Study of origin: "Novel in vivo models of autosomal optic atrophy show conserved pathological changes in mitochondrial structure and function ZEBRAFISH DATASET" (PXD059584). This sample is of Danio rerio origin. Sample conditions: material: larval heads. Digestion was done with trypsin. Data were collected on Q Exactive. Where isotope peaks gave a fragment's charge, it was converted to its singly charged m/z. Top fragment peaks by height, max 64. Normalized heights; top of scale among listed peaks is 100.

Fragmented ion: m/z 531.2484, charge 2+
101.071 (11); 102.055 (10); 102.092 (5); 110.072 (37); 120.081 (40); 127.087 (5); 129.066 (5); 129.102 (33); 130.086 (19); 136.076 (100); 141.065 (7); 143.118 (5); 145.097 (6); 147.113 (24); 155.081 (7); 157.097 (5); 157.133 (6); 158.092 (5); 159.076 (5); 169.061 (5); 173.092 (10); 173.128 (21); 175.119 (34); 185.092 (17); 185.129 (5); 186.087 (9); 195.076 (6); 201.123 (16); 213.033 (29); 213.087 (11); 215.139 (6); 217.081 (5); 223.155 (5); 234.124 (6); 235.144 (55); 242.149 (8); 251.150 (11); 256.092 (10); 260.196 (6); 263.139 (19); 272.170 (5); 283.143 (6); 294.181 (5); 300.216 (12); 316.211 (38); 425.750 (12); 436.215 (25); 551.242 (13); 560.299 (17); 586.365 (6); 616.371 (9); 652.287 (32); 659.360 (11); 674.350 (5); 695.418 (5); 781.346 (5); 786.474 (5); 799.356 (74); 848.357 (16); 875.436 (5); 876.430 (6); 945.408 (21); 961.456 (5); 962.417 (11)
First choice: VYFTDSSSR [99%]
Mods: none | Formula: C46H68N12O17 | Calculated mass: 1060.4825 Da | Cleavages seen: 6 of 8 | Order not fixed by the main ion series: none
Identified fragments: Imm-Y at 136.08, y_7 at 799.36, a_2 at 235.14, Imm-F at 120.08, y_1 at 175.12, y_6 at 652.29, y_4 at 436.22, b_2 at 263.14, y_5 at 551.24, y_8 at 962.42, internal TD at 217.08, y_7-H2O at 781.35, y_1-NH3 at 158.09